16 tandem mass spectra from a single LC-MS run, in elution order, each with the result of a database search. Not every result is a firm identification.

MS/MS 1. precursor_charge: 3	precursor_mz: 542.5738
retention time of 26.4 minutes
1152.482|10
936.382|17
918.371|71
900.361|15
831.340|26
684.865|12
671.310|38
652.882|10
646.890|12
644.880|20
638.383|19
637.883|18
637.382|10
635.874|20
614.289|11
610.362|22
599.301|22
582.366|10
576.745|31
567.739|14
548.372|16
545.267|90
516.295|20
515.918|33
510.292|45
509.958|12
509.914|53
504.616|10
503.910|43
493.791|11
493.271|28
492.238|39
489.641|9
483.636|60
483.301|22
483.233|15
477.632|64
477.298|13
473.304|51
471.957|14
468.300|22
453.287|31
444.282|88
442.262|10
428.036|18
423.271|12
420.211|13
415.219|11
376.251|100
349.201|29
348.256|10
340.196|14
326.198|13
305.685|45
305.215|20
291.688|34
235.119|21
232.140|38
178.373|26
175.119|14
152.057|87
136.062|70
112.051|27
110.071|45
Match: (+304.21)-APHSC(+57.02)GS(+79.97)PSEGR (confidence 99%)
Molecular formula: C56[13C]7H102N19[15N]2O25PS; Calculated monoisotopic mass: 1624.6990 Da; Mass error: +0.4 ppm; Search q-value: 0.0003; Protein's organism: Mus musculus
Annotated peaks: imm(H) (110.071) | y1 (175.119) | y2 (232.140) | PH internal (235.119) | tag ion (305.215) | b3 2+ (305.685) | b4-H2O 2+ (340.196) | a1 (348.256) | b4 2+ (349.201) | b1 (376.251) | b5-H2O 2+ (420.211) | b2 (473.304) | b7-H3PO4 2+ (492.238) | parent-H3PO4 3+ (509.914) | y5 (545.267) | y11-H3PO4 2+ (576.745) | a3 (582.366) | b3 (610.362) | y6-H3PO4 (614.289) | y7-H3PO4 (671.310) | y8-H3PO4 (831.340) | y9-H3PO4 (918.371) | y11-H3PO4 (1152.482)

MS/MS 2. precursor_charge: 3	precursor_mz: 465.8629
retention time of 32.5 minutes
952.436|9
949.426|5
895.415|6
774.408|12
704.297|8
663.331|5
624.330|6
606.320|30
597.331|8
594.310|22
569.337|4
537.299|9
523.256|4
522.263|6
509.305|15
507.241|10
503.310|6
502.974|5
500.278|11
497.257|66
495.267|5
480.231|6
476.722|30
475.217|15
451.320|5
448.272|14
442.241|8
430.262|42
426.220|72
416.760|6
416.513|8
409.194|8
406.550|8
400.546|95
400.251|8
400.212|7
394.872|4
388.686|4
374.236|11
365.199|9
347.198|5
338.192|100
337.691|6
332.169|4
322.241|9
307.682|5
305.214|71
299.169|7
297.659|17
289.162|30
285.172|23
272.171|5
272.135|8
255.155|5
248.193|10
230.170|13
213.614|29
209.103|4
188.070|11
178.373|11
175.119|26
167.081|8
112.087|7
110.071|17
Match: (+304.21)-S(+79.97)YS(+79.97)PAHNR (confidence 98%)
Molecular formula: C47[13C]7H85N15[15N]2O22P2; Calculated monoisotopic mass: 1394.5706 Da; Mass error: -2.7 ppm; Protein's organism: Mus musculus
Annotated peaks: imm(H) (110.071) | imm(R-NH3) (112.087) | y1 (175.119) | y3 2+ (213.614) | y2-NH3 (272.135) | y2 (289.162) | y5 2+ (297.659) | tag ion (305.214) | y6-H3PO4 2+ (332.169) | y3-NH3 (409.194) | y3 (426.220) | y4-NH3 (480.231) | y4 (497.257) | b2-H3PO4 (537.299) | y5 (594.310) | y6-H3PO4 (663.331) | b3-H3PO4 (704.297)

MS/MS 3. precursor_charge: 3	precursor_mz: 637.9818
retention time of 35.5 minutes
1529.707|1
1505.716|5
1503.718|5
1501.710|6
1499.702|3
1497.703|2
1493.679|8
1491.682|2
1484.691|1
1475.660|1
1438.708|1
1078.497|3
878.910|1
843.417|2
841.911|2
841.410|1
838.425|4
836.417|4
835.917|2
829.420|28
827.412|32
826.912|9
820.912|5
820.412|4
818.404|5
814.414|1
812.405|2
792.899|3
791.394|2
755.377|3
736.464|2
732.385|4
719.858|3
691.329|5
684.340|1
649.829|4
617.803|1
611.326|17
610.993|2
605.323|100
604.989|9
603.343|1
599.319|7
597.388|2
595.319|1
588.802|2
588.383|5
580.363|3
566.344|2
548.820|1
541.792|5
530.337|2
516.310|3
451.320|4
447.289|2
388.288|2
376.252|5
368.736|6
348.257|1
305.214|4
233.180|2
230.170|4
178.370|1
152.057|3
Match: (+304.21)-AAS(+79.97)SESSGDREK(+304.21) (confidence 95%)
Molecular formula: C62[13C]14H129N18[15N]4O32P; Calculated monoisotopic mass: 1910.9232 Da; Mass error: +0.2 ppm; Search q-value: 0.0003; Protein's organism: Mus musculus
Annotated peaks: tag ion (305.214) | a1 (348.257) | y3 2+ (368.736) | b1 (376.252) | b2 (447.289) | y1 (451.320) | b3-H3PO4 (516.310) | y7 2+ (541.792) | y2 (580.363) | b4-H3PO4 (603.343) | parent-H3PO4 3+ (605.323) | b10-H3PO4 2+ (617.803) | y9 2+ (649.829) | y10-H3PO4 2+ (684.340) | y11-H3PO4 2+ (719.858) | b5-H3PO4 (732.385) | y3 (736.464) | b9-H3PO4 (1078.497) | y11-H3PO4 (1438.708)

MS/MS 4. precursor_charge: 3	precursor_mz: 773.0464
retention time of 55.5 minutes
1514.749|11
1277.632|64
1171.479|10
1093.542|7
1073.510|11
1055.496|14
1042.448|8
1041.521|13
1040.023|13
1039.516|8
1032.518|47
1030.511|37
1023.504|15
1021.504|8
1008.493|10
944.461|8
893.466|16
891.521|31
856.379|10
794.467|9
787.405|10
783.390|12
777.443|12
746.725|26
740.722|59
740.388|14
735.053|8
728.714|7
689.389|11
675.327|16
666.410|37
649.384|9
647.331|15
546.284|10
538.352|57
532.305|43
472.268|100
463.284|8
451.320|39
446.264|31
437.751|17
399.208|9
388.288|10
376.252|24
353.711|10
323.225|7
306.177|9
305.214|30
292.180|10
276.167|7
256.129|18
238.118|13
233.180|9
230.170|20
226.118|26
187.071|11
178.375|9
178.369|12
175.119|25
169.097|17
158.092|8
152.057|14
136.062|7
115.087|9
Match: (+304.21)-ASS(+79.97)PEGEEPASPQQSK(+304.21) (confidence 98%)
Molecular formula: C82[13C]14H156N21[15N]4O38P; Calculated monoisotopic mass: 2316.1132 Da; Mass error: +1.8 ppm; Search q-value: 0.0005; Protein's organism: Mus musculus
Annotated peaks: PAS-H2O internal (238.118) | PAS internal (256.129) | tag ion (305.214) | b1 (376.252) | y5-NH3 2+ (437.751) | y5 2+ (446.264) | y1 (451.320) | b2 (463.284) | b3-H3PO4 (532.305) | y2 (538.352) | y3-NH3 (649.384) | y3 (666.410) | parent-H3PO4 3+ (740.388) | y4-NH3 (777.443) | y4 (794.467) | b5 (856.379) | y5 (891.521) | b7-H3PO4 (944.461) | b7 (1042.448) | b8-H3PO4 (1073.510) | b8 (1171.479)

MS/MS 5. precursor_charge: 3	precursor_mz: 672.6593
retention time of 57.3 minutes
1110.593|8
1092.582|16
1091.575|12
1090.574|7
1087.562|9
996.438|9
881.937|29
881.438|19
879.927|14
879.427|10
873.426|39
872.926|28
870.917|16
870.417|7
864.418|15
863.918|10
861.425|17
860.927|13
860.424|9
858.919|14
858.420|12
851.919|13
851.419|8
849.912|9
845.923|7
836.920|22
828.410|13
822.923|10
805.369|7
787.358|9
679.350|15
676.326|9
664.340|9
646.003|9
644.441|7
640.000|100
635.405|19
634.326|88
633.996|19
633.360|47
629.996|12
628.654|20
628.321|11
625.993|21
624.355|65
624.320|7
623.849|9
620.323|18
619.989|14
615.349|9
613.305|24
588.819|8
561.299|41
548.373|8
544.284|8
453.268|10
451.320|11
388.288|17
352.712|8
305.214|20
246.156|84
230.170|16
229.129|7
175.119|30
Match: (+304.21)-GWRPS(+79.97)SREDSVEAR (confidence 45%); or (+304.21)-GWRPSS(+79.97)REDSVEAR (confidence 45%)
Localization is not certain.
Protein's organism: Mus musculus
Annotated peaks (top candidate): y1 (175.119) | y2-NH3 (229.129) | y2 (246.156) | tag ion (305.214) | b3 2+ (352.712) | y5 (561.299) | parent-H3PO4 3+ (640.000) | y6 (676.326) | b9-H3PO4 2+ (679.350) | y7-H2O (787.358) | y7 (805.369) | b12-H3PO4 2+ (836.920)

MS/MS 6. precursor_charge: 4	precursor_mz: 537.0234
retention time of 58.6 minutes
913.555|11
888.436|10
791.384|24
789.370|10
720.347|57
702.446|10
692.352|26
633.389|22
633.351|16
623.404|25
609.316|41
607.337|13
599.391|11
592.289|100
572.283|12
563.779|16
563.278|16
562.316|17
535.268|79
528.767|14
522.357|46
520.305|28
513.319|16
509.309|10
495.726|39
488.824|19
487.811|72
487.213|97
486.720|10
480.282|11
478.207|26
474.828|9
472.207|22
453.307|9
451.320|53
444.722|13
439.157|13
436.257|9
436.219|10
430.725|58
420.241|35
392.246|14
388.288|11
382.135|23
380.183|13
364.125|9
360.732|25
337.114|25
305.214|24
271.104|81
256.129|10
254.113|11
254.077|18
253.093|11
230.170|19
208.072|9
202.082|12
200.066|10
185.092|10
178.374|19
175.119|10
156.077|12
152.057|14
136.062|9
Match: (+304.21)-SQSDS(+79.97)PPASPSPTAK(+304.21) (confidence 98%)
Molecular formula: C76[13C]14H148N19[15N]4O34P; Calculated monoisotopic mass: 2144.0648 Da; Mass error: -0.1 ppm; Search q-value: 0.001; Protein's organism: Mus musculus
Annotated peaks: tag ion (305.214) | y4 2+ (360.732) | b1 (392.246) | y1 (451.320) | b2 (520.305) | y2 (522.357) | b3 (607.337) | y3 (623.404) | y4-H2O (702.446) | b5-H3PO4 (791.384) | b6-H3PO4 (888.436)

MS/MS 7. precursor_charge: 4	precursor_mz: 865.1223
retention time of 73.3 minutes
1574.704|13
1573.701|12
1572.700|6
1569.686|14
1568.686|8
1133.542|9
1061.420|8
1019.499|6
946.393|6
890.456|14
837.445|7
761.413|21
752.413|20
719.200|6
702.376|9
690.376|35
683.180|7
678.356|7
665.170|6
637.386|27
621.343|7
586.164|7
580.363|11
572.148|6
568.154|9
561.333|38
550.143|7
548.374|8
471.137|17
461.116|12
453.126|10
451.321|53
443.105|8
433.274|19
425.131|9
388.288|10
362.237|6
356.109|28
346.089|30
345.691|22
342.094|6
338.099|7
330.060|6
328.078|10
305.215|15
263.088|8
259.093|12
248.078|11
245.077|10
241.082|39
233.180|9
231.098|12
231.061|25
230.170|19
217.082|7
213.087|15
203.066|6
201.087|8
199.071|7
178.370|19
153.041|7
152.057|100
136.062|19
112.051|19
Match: (+304.21)-GAQEAEENPDADREFDDES(+79.97)SEDGEK(+304.21) (confidence 55%); or (+304.21)-GAQEAEENPDADREFDDESS(+79.97)EDGEK(+304.21) (confidence 45%)
Localization is not certain.
Protein's organism: Mus musculus
Annotated peaks (top candidate): tag ion (305.215) | b1 (362.237) | b2 (433.274) | y1 (451.321) | b3 (561.333) | y2 (580.363) | y3 (637.386) | b4 (690.376) | y4 (752.413) | b5 (761.413) | b6 (890.456) | b7 (1019.499) | b8 (1133.542)

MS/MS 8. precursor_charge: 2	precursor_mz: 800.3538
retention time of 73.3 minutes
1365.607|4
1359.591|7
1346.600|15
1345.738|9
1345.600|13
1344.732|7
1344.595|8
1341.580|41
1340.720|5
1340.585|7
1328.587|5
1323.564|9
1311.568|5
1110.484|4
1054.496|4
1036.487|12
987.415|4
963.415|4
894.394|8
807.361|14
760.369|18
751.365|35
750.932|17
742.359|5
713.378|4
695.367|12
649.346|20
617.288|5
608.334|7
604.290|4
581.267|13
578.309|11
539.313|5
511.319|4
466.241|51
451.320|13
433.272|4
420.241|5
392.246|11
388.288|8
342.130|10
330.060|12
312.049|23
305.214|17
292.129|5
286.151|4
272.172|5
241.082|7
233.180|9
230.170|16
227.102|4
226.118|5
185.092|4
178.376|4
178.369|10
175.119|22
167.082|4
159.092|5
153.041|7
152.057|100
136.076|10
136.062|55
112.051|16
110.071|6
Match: (+304.21)-SFS(+79.97)SPEDYQR (confidence 90%); or (+304.21)-SFSS(+79.97)PEDYQR (confidence 5%)
Localization is not certain.
Molecular formula: C60[13C]7H100N15[15N]2O26P; Calculated monoisotopic mass: 1598.6939 Da; Mass error: -0.5 ppm; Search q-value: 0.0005; Protein's organism: Mus musculus
Annotated peaks (top candidate): imm(Y) (136.076) | y1 (175.119) | y2-NH3 (286.151) | tag ion (305.214) | PED internal (342.130) | b1 (392.246) | y3 (466.241) | a2 (511.319) | b2 (539.313) | y4 (581.267) | b3-H3PO4 (608.334) | b4-H3PO4 (695.367) | parent-H3PO4 2+ (751.365) | y6 (807.361) | y7 (894.394) | y8-H3PO4 (963.415) | b7-H3PO4 (1036.487) | y9-H3PO4 (1110.484)

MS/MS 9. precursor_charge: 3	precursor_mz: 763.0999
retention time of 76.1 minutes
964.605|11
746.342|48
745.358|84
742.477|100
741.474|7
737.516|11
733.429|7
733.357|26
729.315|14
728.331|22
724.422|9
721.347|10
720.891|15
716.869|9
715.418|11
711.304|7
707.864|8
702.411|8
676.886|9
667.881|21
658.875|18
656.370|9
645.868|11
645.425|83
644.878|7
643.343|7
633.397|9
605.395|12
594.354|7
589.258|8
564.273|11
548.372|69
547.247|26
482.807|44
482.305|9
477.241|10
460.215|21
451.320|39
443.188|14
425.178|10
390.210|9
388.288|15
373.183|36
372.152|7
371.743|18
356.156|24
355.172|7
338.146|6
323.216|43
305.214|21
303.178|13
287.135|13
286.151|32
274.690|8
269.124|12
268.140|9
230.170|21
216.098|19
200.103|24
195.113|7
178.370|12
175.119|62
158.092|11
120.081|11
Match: (+304.21)-K(+304.21)GTS(+79.97)PGSELPPPK(+304.21) (confidence 90%); or (+304.21)-K(+304.21)GT(+79.97)SPGSELPPPK(+304.21) (confidence 5%)
Localization is not certain.
Molecular formula: C81[13C]21H171N18[15N]6O31P; Calculated monoisotopic mass: 2286.2806 Da; Mass error: -1.2 ppm; Protein's organism: Mus musculus
Annotated peaks (top candidate): y2 2+ (274.690) | tag ion (305.214) | y3 2+ (323.216) | y4 2+ (371.743) | y1 (451.320) | b4-H3PO4 2+ (482.807) | y2 (548.372) | b7-H2O 2+ (643.343) | y3 (645.425) | b8-H3PO4 2+ (667.881) | b8-H2O 2+ (707.864) | b8 2+ (716.869) | b9-H3PO4 2+ (724.422) | b1 (737.516) | y4 (742.477) | b4-H3PO4 (964.605)

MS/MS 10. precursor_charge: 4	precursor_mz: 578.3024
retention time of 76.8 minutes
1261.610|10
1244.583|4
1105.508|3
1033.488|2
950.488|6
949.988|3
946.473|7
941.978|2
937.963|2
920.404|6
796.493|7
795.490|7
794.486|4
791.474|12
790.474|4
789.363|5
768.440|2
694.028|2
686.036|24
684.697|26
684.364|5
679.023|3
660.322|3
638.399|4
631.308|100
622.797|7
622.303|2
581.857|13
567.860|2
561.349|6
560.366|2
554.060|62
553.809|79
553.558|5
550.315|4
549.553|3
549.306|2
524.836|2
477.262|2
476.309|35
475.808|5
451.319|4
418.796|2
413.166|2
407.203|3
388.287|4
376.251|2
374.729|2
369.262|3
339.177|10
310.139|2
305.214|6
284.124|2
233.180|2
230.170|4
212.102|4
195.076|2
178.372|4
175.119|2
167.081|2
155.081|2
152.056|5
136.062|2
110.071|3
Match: (+304.21)-K(+304.21)VDPNLMENRYS(+79.97)R (confidence 99%)
Molecular formula: C84[13C]14H163N24[15N]4O31PS; Calculated monoisotopic mass: 2309.1848 Da; Mass error: -1.9 ppm; Protein's organism: Mus musculus
Annotated peaks: y1 (175.119) | PN internal (212.102) | tag ion (305.214) | y5-H3PO4 2+ (339.177) | b1 2+ (369.262) | y3-H3PO4 (407.203) | b2 2+ (418.796) | b3 2+ (476.309) | b4 2+ (524.836) | parent-H3PO4 4+ (553.809) | parent-H3PO4 4+ isotope (554.060) | b5 2+ (581.857) | y10-H3PO4 2+ (631.308) | b6 2+ (638.399) | b8 2+ (768.440) | y10-H3PO4 (1261.610)

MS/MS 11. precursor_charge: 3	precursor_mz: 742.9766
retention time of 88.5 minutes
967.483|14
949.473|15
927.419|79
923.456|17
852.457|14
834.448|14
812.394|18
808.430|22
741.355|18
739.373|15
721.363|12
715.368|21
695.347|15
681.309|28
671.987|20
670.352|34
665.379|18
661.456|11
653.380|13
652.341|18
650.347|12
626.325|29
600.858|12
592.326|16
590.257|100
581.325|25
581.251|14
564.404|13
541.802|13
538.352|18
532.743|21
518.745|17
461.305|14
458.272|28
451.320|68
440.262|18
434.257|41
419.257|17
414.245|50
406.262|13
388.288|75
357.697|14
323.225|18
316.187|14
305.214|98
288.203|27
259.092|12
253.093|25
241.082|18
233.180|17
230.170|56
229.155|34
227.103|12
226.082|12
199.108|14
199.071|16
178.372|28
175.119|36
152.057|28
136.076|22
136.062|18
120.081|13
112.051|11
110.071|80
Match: (+304.21)-EFC(+57.02)ADHDIS(+79.97)PDTS(+79.97)LR (confidence 75%); or (+304.21)-EFC(+57.02)ADHDIS(+79.97)PDT(+79.97)SLR (confidence 25%)
Localization is not certain.
Protein's organism: Mus musculus
Annotated peaks (top candidate): imm(H) (110.071) | imm(F) (120.081) | y1 (175.119) | y2 (288.203) | tag ion (305.214) | a1 (406.262) | b1 (434.257) | y4-H3PO4 (458.272) | b6 2+ (532.743) | b7-H2O 2+ (581.251) | b2 (581.325) | b7 2+ (590.257) | y6-H3PO4 (670.352) | b9-H3PO4 2+ (681.309) | b3 (741.355) | b4 (812.394) | b5 (927.419)

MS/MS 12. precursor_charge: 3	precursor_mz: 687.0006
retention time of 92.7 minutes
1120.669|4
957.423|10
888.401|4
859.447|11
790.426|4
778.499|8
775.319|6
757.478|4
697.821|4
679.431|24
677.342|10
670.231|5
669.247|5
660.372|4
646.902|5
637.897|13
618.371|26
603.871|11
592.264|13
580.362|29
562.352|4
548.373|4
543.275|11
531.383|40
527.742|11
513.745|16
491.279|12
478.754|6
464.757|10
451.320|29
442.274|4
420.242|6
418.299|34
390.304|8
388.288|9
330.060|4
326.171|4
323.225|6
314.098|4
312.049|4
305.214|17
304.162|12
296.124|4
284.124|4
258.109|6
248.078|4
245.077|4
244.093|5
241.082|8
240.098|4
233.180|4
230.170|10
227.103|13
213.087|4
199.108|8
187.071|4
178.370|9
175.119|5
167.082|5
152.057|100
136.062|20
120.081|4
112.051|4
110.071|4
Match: (+304.21)-SS(+79.97)SELS(+79.97)PEVVEK(+304.21) (confidence 40%); or (+304.21)-SSS(+79.97)ELS(+79.97)PEVVEK(+304.21) (confidence 40%); or (+304.21)-S(+79.97)SSELS(+79.97)PEVVEK(+304.21) (confidence 20%)
Localization is not certain.
Protein's organism: Mus musculus
Annotated peaks (top candidate): tag ion (305.214) | y1 (451.320) | y2-H2O (562.352) | y2 (580.362) | b4-H3PO4 (677.342) | y3 (679.431) | b4 (775.319) | y4 (778.499) | b5-H3PO4 (790.426) | b5 (888.401) | b6-H3PO4 (957.423)

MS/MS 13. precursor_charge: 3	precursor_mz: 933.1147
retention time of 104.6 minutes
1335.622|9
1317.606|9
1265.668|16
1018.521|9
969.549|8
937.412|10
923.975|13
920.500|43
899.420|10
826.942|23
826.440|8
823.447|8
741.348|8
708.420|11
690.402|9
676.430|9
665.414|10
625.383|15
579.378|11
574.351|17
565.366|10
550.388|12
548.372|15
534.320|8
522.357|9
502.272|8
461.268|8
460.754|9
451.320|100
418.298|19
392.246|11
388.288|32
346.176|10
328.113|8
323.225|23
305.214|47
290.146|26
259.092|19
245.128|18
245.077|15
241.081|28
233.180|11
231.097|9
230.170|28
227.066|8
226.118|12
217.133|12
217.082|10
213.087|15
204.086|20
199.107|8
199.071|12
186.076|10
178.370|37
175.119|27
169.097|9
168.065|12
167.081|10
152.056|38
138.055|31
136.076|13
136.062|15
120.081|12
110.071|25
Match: (+304.21)-SS(+79.97)ISGTEEEEVPFTPDEQK(+304.21) (confidence 95%)
Molecular formula: C105[13C]14H188N23[15N]4O47P; Calculated monoisotopic mass: 2796.3240 Da; Mass error: -0.6 ppm; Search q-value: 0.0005
Annotated peaks: imm(F) (120.081) | tag ion (305.214) | PFT internal (346.176) | b1 (392.246) | y1 (451.320) | y5 2+ (460.754) | b2-H3PO4 (461.268) | y6-H2O 2+ (502.272) | b3-H3PO4 (574.351) | y2 (579.378) | y3 (708.420) | b4-H2O (741.348) | y4 (823.447) | b6-H2O (899.420) | y5 (920.500) | y8 (1265.668) | b10-H3PO4 (1335.622)

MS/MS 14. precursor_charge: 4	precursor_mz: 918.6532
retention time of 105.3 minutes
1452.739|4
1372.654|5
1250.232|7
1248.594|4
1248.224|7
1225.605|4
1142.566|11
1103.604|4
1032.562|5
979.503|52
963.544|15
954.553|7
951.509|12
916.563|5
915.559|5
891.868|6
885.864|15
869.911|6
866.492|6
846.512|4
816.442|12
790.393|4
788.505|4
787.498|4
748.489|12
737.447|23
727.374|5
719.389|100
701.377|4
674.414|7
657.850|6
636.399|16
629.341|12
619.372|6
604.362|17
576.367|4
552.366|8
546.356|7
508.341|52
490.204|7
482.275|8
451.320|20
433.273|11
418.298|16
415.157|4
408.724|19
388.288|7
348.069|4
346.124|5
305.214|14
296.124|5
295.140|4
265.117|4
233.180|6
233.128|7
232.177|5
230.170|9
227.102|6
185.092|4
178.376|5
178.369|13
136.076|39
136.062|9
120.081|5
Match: (+304.21)-LGEDPYYTENGGGQGYSS(+79.97)GPGAS(+79.97)PETQGK(+304.21) (confidence 60%); or (+304.21)-LGEDPYYTENGGGQGYS(+79.97)SGPGAS(+79.97)PETQGK(+304.21) (confidence 25%); or (+304.21)-LGEDPYYTENGGGQGY(+79.97)SSGPGAS(+79.97)PETQGK(+304.21) (confidence 10%)
Localization is not certain.
Protein's organism: Mus musculus
Annotated peaks (top candidate): imm(Y) (136.076) | PE internal (227.102) | YT internal (265.117) | tag ion (305.214) | b1 (418.298) | y1 (451.320) | y6 2+ (482.275) | y2 (508.341) | a3 (576.367) | b3 (604.362) | y3-NH3 (619.372) | y10-H3PO4 2+ (629.341) | y3 (636.399) | y11-H3PO4 2+ (657.850) | b4-H2O (701.377) | b4 (719.389) | y4 (737.447) | b5 (816.442) | y5 (866.492) | a6 (951.509) | y6 (963.544) | b6 (979.503) | y7-H3PO4 (1032.562) | y8-H3PO4 (1103.604) | b7 (1142.566) | b8-H2O (1225.605) | b9 (1372.654)

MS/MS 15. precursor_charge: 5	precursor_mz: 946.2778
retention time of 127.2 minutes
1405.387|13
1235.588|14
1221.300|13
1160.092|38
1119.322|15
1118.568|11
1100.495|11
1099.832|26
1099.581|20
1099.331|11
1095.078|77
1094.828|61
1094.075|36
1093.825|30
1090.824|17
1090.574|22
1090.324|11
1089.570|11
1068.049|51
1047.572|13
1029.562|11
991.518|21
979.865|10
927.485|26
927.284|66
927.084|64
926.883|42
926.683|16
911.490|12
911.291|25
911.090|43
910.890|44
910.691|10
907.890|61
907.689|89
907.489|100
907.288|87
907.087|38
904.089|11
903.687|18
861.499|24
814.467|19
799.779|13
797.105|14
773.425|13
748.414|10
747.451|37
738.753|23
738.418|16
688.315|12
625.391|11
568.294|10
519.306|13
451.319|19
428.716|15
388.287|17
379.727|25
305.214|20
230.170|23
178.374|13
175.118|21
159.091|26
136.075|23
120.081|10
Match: (+304.21)-S(+79.97)VERLPS(+79.97)VEEAEVSK(+304.21)PSPPASK(+304.21)DEDEDFQAILR (confidence 55%); or (+304.21)-S(+79.97)VERLPSVEEAEVSK(+304.21)PS(+79.97)PPASK(+304.21)DEDEDFQAILR (confidence 20%); or (+304.21)-S(+79.97)VERLPSVEEAEVS(+79.97)K(+304.21)PSPPASK(+304.21)DEDEDFQAILR (confidence 10%)
Localization is not certain.
Protein's organism: Mus musculus
Annotated peaks (top candidate): imm(F) (120.081) | y1 (175.118) | tag ion (305.214) | b4-H3PO4 2+ (379.727) | b4 2+ (428.716) | b7-H3PO4 2+ (568.294) | y6 (747.451) | parent-H3PO4 5+ (926.683) | parent-H3PO4 5+ isotope (926.883) | parent-H3PO4 5+ 2nd isotope (927.084) | parent-H3PO4 5+ 3rd isotope (927.284) | y21 3+ (979.865) | y8 (991.518) | y16 2+ (1068.049) | y24 3+ (1089.570) | y18 2+ (1160.092) | y10 (1235.588)

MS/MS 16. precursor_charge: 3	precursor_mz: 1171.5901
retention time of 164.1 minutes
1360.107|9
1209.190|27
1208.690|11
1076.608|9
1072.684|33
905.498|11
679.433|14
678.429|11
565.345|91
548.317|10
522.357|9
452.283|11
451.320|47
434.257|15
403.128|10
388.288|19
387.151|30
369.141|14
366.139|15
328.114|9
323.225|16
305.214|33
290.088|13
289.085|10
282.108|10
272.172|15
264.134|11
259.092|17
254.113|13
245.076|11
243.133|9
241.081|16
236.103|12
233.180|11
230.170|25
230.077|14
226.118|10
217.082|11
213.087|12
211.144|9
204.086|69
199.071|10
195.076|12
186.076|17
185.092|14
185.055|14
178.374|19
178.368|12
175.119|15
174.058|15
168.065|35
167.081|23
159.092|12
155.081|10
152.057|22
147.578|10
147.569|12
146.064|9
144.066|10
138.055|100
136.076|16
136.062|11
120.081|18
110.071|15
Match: (+42.01)-MDNPSSDPLPSTLS(+79.97)GEEEK(+304.21)PLALLPPVPR (confidence 50%); or (+42.01)-MDNPSSDPLPS(+79.97)TLSGEEEK(+304.21)PLALLPPVPR (confidence 20%); or (+42.01)-MDNPSSDPLPST(+79.97)LSGEEEK(+304.21)PLALLPPVPR (confidence 15%)
Localization is not certain.
Annotated peaks (top candidate): a1 (146.064) | b1 (174.058) | y1 (175.119) | y2 (272.172) | b2 (289.085) | tag ion (305.214) | b3 (403.128) | y5-NH3 (548.317) | y5 (565.345) | y6 (678.429) | y10 (1072.684) | y20-H3PO4 2+ (1208.690) | y20-H3PO4 2+ isotope (1209.190)

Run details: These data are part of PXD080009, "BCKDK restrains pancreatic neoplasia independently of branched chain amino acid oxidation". The origin of the sample is Mus musculus. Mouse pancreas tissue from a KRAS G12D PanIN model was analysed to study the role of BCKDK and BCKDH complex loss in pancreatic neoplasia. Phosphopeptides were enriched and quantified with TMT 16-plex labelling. Sample conditions: material: pancreas tissue; extract: phosphopeptide enrichment (Fe-NTA). Protein cleavage by trypsin. Acquisition details: instrument Orbitrap Fusion Lumos, fragmentation HCD.